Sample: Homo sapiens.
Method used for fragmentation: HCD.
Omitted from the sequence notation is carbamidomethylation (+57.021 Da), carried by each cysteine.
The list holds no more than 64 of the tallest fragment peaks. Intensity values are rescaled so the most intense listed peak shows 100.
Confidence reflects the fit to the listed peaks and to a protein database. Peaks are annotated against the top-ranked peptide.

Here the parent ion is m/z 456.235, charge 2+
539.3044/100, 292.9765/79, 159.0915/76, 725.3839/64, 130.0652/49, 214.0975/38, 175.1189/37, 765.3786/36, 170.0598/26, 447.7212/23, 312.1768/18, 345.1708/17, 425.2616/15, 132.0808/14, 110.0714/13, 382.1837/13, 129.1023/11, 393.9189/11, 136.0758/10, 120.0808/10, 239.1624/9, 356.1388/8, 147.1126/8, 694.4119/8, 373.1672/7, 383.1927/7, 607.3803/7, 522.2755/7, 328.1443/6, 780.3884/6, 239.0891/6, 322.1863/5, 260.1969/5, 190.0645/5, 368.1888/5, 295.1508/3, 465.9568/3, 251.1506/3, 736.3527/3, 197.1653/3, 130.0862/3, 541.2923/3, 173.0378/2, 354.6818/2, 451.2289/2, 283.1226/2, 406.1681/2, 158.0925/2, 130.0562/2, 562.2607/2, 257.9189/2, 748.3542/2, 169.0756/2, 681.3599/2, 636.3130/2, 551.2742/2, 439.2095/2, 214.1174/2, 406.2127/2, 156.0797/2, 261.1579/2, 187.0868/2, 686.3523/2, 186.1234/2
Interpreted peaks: [(110.0714, "imm H"), (158.0925, "y1-NH3"), (159.0915, "imm W"), (175.1189, "y1"), (251.1506, "internal-LH"), (295.1508, "y2-NH3"), (312.1768, "y2"), (345.1708, "a2"), (354.6818, "y5-NH3(2+)"), (373.1672, "b2"), (425.2616, "y3"), (447.7212, "p-NH3(2+)"), (522.2755, "y4-NH3"), (539.3044, "y4"), (551.2742, "internal-WNLH"), (725.3839, "y5")]
Plausible peptides:
1) WWNLHR - confident
PTMs: none; Molecular formula: C44H58N14O8; Theoretical neutral mass: 910.4562 Da; Matched intensity: 47%; Bond coverage: 5 of 5; From protein: Prolyl 4-hydroxylase subunit alpha-3 (P4HA3, Q7Z4N8); Protein's organism: Homo sapiens; Measured neutral mass: 910.455 Da